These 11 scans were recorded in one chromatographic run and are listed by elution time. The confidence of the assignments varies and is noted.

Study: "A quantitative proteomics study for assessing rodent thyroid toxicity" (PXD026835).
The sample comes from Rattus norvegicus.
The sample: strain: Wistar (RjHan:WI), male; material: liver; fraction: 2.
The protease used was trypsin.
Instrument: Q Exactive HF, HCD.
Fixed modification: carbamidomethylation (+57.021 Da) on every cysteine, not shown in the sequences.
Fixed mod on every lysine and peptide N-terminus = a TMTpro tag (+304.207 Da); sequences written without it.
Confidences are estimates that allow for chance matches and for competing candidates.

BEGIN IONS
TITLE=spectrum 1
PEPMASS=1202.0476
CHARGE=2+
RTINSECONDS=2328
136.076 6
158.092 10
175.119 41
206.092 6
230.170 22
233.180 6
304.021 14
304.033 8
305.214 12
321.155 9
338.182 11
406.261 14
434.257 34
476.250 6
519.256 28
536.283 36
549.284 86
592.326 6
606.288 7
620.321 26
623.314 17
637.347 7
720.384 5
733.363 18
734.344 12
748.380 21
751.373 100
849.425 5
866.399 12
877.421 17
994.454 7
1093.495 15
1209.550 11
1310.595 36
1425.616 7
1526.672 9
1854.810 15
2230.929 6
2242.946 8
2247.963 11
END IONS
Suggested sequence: EDAQETDTSQQDQSPTYR
Chance of being right: 99%
Assigned peaks:
mz,ion
136.076,imm. Y
158.092,y_1-NH3+
175.119,y_1+
305.214,intact tag
321.155,y_2-NH3+
338.182,y_2+
406.261,a_1+
434.257,b_1+
519.256,y_4-NH3+
536.283,y_4+
549.284,b_2+
592.326,a_3+
606.288,y_5-NH3+
620.321,b_3+
623.314,y_5+
720.384,a_4+
733.363,y_6-H2O+
734.344,y_6-NH3+
748.380,b_4+
751.373,y_6+
849.425,a_5+
866.399,y_7+
877.421,b_5+
994.454,y_8+
1093.495,b_7+
1209.550,y_10+
1310.595,y_11+
1425.616,y_12+
1526.672,y_13+
1854.810,y_16+

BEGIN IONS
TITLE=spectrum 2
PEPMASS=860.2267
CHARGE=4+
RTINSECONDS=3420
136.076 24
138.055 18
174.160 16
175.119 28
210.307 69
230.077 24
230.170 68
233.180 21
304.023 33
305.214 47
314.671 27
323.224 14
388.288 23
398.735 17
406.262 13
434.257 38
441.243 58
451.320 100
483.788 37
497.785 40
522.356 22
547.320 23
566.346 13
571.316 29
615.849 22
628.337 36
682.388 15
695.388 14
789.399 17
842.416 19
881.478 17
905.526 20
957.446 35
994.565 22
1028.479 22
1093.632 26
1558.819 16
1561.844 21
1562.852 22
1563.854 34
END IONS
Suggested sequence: EHGPVGLVHVGAHSNTSDKPLEDK at M+2
Chance of being right: 90%
Assigned peaks:
mz,ion
305.214,intact tag
314.671,b_3++
406.262,a_1+
434.257,b_1+
441.243,b_6++
451.320,y_1+
497.785,b_7++
547.320,b_8++
566.346,y_2+
571.316,b_2+
615.849,b_9++
628.337,b_3+
695.388,y_3+
881.478,b_6+
905.526,y_5+
994.565,b_7+
1093.632,b_8+

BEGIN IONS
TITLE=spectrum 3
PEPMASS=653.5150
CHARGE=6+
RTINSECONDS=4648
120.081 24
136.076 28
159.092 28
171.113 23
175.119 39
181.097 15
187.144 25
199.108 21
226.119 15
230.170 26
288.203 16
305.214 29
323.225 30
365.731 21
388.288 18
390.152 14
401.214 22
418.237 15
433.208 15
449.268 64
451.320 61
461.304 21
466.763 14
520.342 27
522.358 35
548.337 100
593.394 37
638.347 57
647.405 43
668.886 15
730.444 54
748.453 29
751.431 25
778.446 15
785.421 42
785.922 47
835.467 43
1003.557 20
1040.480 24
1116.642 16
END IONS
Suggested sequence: GSVVTIPTYALHHDPQHWPKPEEFHPER at M+3
Chance of being right: 90%
Assigned peaks:
mz,ion
120.081,imm. F
136.076,imm. Y
159.092,imm. W
171.113,int PT-CO
175.119,y_1+
181.097,int PT-H2O
199.108,int PT
226.119,int PQ
305.214,intact tag
390.152,int HHD
401.214,y_3+
433.208,int PTYA
449.268,b_2+
520.342,a_3+
548.337,b_3+
647.405,b_4+
730.444,b_5-H2O+
748.453,b_5+
785.421,y_10++
785.922,y_10++ 13C
1040.480,y_8+

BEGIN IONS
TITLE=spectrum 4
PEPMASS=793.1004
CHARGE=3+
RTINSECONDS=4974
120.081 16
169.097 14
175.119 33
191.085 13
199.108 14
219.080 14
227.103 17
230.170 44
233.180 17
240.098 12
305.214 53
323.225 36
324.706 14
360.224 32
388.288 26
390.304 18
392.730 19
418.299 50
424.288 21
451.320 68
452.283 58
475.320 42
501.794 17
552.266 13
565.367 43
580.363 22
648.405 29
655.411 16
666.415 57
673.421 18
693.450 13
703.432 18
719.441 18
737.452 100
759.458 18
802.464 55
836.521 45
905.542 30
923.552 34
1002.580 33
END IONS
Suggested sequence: FLTAVSMEQPEM(+15.99)LEK
Chance of being right: 60%
Close rivals: FLTAVSM(+15.99)EQPEMLEK (prob. 30%)
Assigned peaks, taking the likeliest candidate:
mz,ion
120.081,imm. F
191.085,int SM-CO
199.108,int PE-CO
219.080,int SM
227.103,int PE
305.214,intact tag
424.288,a_1+
451.320,y_1+
452.283,b_1+
565.367,b_2+
580.363,y_2+
648.405,b_3-H2O+
666.415,b_3+
693.450,y_3+
719.441,b_4-H2O+
737.452,b_4+
836.521,b_5+
905.542,b_6-H2O+
923.552,b_6+
1002.580,y_6-CH4SO+

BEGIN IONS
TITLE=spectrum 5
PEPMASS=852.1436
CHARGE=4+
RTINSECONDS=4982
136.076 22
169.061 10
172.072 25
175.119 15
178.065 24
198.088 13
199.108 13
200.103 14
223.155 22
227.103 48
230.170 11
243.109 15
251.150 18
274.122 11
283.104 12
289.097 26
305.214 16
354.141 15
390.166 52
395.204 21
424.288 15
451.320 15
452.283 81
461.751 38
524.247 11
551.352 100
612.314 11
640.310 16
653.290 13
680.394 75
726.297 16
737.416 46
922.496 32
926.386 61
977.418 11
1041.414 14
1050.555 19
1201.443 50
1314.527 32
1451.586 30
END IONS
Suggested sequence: FVEGNAQLCQPEYIHICDGSEEEYGR at M+1
Chance of being right: 99%
Assigned peaks:
mz,ion
136.076,imm. Y
172.072,int GN
175.119,y_1+
199.108,int PE-CO
200.103,int AQ
223.155,int IH-CO
227.103,int PE
243.109,int GNA
251.150,int IH
274.122,int LC
289.097,int CQ
305.214,intact tag
390.166,int PEY
395.204,y_3+
424.288,a_1+
452.283,b_1+
524.247,y_4+
551.352,b_2+
640.310,int PEYIH
653.290,y_5+
680.394,b_3+
726.297,y_12++
737.416,b_4+
922.496,b_6+
926.386,y_8+
977.418,y_16++
1041.414,y_9+
1050.555,b_7+
1201.443,y_10+
1314.527,y_11+
1451.586,y_12+

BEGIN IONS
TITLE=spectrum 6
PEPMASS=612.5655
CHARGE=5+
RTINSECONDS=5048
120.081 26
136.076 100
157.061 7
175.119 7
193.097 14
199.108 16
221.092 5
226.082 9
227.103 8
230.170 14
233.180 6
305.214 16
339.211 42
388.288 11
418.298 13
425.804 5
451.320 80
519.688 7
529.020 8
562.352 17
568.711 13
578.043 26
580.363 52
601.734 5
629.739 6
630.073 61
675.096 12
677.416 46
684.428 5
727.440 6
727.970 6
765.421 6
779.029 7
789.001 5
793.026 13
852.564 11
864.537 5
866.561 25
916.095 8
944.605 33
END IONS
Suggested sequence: IKPTRPLGLFVGYENSPEK at M+1
Chance of being right: 99%
Assigned peaks:
mz,ion
120.081,imm. F
136.076,imm. Y
193.097,int GY-CO
199.108,int PT
221.092,int GY
227.103,int PE
305.214,intact tag
339.211,y_3++
418.298,b_1+
425.804,b_2++
451.320,y_1+
529.020,b_9+++
562.352,y_2-H2O+
578.043,b_10+++
580.363,y_2+
630.073,b_12+++
677.416,y_3+
684.428,b_13+++
727.440,b_14+++
727.970,b_8-NH3++
793.026,b_9++
866.561,b_10++
916.095,b_11++
944.605,b_12++

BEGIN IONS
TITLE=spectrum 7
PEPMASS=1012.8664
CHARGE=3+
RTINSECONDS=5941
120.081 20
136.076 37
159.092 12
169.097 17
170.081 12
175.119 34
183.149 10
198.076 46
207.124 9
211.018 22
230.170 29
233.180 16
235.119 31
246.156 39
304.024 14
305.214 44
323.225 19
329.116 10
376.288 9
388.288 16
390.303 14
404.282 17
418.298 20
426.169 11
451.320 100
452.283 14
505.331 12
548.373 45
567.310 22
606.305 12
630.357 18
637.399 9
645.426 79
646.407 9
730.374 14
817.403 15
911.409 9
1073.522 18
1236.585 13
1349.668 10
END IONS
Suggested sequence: FDYSQQYIPHGYMELTIPPK at M+1
Chance of being right: 99%
Assigned peaks:
mz,ion
120.081,imm. F
136.076,imm. Y
207.124,int PH-CO
235.119,int PH
305.214,intact tag
451.320,y_1+
452.283,b_1+
548.373,y_2+
567.310,b_2+
645.426,y_3+
730.374,b_3+
817.403,b_4+
1073.522,b_6+
1236.585,b_7+
1349.668,b_8+

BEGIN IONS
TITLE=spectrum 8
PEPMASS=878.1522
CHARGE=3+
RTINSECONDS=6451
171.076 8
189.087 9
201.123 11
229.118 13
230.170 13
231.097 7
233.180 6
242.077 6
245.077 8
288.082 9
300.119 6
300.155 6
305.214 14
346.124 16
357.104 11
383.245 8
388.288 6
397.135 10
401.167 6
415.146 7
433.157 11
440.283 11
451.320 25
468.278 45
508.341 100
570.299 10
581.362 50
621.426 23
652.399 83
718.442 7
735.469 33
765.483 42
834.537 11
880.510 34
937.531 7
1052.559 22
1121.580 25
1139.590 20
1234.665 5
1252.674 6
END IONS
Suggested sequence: YIALDGDSLSTEDLVNLGK at M+1
Chance of being right: 99%
Assigned peaks:
mz,ion
171.076,int ST-H2O
189.087,int ST
201.123,int SL
229.118,int LD
231.097,int TE
245.077,int ED
288.082,int DGD
300.155,int ALD
305.214,intact tag
346.124,int TED
401.167,int LDGD
433.157,int STED
440.283,a_1+
451.320,y_1+
468.278,b_1+
508.341,y_2+
581.362,b_2+
621.426,y_3+
652.399,b_3+
718.442,y_4-NH3+
735.469,y_4+
765.483,b_4+
834.537,y_5+
880.510,b_5+
937.531,b_6+
1052.559,b_7+
1121.580,b_8-H2O+
1139.590,b_8+
1234.665,b_9-H2O+
1252.674,b_9+

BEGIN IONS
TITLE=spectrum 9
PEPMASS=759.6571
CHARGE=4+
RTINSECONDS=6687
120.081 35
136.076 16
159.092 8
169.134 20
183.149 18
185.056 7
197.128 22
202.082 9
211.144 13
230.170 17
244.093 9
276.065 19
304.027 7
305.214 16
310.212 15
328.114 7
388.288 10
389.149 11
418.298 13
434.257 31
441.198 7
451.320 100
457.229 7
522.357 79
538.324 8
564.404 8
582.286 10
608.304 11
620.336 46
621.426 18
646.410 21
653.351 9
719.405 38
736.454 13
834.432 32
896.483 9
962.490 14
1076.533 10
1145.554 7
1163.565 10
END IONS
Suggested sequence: EWVDQNSPVLLDDPILCDVAK at M+1
Chance of being right: 99%
Assigned peaks:
mz,ion
159.092,imm. W
169.134,int PV-CO
183.149,int PI-CO
197.128,int PV
202.082,int NS
211.144,int PI
244.093,int DQ
276.065,int CD
305.214,intact tag
310.212,int PVL
328.114,int DDP
389.149,int LCD
434.257,b_1+
441.198,int LDDP
451.320,y_1+
457.229,int LLDD
522.357,y_2+
538.324,int PVLLD
620.336,b_2+
621.426,y_3+
653.351,int PVLLDD
719.405,b_3+
736.454,y_4+
834.432,b_4+
896.483,y_5+
962.490,b_5+
1076.533,b_6+
1145.554,b_7-H2O+
1163.565,b_7+

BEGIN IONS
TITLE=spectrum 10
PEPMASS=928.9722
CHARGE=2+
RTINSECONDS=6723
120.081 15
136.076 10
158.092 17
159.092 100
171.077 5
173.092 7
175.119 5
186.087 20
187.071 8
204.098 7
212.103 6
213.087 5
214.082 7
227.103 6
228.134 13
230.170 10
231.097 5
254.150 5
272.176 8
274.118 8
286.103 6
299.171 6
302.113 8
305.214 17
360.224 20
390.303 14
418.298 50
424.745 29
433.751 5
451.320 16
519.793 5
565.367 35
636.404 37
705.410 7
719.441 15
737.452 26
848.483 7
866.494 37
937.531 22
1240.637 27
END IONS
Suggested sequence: LFATEATSDWLNAN
Chance of being right: 99%
Assigned peaks:
mz,ion
120.081,imm. F
159.092,imm. W
173.092,int AT
186.087,y_2-H2O+
187.071,y_2-NH3+
204.098,y_2+
213.087,int TE-H2O
228.134,int LN
231.097,int TE
274.118,int DW-CO
299.171,int LNA
302.113,int DW
305.214,intact tag
390.303,a_1+
418.298,b_1+
565.367,b_2+
636.404,b_3+
719.441,b_4-H2O+
737.452,b_4+
848.483,b_5-H2O+
866.494,b_5+
937.531,b_6+
1240.637,b_9+

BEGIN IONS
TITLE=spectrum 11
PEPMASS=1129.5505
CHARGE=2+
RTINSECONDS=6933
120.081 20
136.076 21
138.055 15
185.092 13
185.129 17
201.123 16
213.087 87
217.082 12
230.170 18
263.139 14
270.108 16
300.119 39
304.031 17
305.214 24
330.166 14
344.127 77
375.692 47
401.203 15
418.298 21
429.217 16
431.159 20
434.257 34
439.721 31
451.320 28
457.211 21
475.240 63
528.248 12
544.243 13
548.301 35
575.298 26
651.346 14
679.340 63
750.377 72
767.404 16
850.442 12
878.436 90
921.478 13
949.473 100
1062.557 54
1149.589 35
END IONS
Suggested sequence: ENMAQALSPDMLATDLAY
Chance of being right: 90%
Assigned peaks:
mz,ion
136.076,imm. Y
185.092,int SP
185.129,int AL
201.123,int LS
213.087,int PD
217.082,int TD
300.119,int SPD
305.214,intact tag
330.166,int TDL
344.127,int PDM
401.203,int LATD
431.159,int SPDM
434.257,b_1+
457.211,int PDML
528.248,int PDMLA
548.301,b_2+
651.346,a_3+
679.340,b_3+
750.377,b_4+
850.442,a_5+
878.436,b_5+
921.478,a_6+
949.473,b_6+
1062.557,b_7+
1149.589,b_8+